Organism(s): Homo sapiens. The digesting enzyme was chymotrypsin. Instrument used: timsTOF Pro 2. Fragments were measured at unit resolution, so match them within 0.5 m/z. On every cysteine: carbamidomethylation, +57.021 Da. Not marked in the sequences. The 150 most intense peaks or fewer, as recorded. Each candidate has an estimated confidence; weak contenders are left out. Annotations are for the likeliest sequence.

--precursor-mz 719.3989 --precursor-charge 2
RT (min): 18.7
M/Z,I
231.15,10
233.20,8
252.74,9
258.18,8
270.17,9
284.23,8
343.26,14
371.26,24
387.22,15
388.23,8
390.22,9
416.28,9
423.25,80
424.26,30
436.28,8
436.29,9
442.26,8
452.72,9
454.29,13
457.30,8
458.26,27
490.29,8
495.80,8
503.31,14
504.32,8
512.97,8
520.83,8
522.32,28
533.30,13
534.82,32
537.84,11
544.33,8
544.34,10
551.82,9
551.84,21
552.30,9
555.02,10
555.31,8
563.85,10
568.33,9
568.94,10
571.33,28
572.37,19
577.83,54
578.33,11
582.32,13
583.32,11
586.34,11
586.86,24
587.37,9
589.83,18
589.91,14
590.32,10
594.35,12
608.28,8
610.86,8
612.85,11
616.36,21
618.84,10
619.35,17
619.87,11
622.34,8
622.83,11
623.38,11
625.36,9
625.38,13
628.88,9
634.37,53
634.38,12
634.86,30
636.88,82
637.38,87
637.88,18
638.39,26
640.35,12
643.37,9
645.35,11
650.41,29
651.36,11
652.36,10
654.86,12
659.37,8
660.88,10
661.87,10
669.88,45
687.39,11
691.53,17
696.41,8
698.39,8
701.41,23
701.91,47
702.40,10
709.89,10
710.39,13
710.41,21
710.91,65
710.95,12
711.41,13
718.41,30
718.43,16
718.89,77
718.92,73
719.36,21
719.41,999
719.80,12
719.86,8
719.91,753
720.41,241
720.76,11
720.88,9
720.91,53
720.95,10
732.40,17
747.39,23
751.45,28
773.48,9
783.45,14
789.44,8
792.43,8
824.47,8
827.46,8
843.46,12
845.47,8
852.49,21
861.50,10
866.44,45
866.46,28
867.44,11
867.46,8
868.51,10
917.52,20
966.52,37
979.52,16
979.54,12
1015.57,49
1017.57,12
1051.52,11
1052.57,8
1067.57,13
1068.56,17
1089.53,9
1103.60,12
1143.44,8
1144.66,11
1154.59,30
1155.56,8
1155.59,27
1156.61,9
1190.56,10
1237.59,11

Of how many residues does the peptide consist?
The peptide has 13 residues.

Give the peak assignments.
b12^2+ 636.88; y3 423.25; y10^2+ 577.83; y11^2+ 634.37; b10 1015.57; y12^2+ 669.88; y8 966.52; y3 isotope 424.26; y10 1154.59; y5 650.41; y4 522.32; y6 751.45; b4 371.26; precursor-H2O^2+ 710.41; y7 852.49; a4 343.26; b5-H2O 454.29; y9 1067.57; b6 586.34; y5 isotope 651.36; b7 687.39; b6-H2O 568.33; y10 isotope 1155.56; b3 284.23

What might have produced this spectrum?
* VALSTNTTKVKEF	99%